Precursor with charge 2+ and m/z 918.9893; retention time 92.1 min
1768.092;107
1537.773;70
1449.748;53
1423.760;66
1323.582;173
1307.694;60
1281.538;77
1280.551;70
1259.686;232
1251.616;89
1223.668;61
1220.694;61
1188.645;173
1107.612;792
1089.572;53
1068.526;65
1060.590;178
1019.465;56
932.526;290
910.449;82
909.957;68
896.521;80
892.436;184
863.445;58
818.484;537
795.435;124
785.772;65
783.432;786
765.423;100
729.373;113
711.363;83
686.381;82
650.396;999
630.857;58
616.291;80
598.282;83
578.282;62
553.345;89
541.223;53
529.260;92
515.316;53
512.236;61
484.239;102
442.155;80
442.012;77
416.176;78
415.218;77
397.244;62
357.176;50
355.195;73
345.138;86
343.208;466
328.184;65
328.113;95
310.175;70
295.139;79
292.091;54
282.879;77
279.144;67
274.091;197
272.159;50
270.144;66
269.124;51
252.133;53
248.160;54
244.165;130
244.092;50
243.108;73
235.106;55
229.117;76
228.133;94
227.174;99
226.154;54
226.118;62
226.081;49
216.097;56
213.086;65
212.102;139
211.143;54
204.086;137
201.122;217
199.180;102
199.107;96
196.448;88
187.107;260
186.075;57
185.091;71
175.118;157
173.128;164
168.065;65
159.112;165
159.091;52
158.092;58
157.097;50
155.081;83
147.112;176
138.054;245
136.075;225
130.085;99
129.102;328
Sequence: SVLDYAQQNPAPPIPAR
Posterior probability: 90%
Formula: C82H129N23O25; Mass error: +6.0 ppm; Matched intensity: 33%; Bond coverage: 12 of 16; Protein: Unconventional myosin-VI (MYO6, A0A671USU8); Organism: Sparus aurata; Precursor neutral mass: 1835.964 Da; Residues whose order the peaks leave open: S1-V2, P10-A11, P13-I14, P15-A16
Interpreted peaks:
136.075 → imm(Y)
158.092 → y1-NH3
159.112 → a2
175.118 → y1
187.107 → b2
328.184 → int VLD
343.208 → y3
415.218 → b4
553.345 → y5
578.282 → b5
650.396 → y6
818.484 → y8
932.526 → y9
1019.465 → b9
1060.590 → y10
1188.645 → y11
1259.686 → y12
1537.773 → y14
Further peaks fit a co-eluting peptide: SIATENIPNLPPGGGLASK, 2+, precursor 918.50. Ions: y1 147.112, b2 201.122, b3 272.159, b6 616.291, y8 686.381, b7 729.373, y9 783.432, y10 896.521, y12 1107.612, y13 1220.694

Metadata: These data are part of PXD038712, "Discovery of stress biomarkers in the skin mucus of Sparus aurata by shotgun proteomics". Origin (species): Sparus aurata. Skin mucus diluted, solubilised with DTT/EDTA buffer, cleaned up with a 2D clean-up kit, SP3 preparation, trypsin/LysC digestion; nanoLC C18 (50 cm) on Q Exactive, positive DDA top-10 HCD. The sample: material: skin mucus; treatment: hypoxia. The peptides result from digestion with trypsin. Acquisition was done on Q Exactive.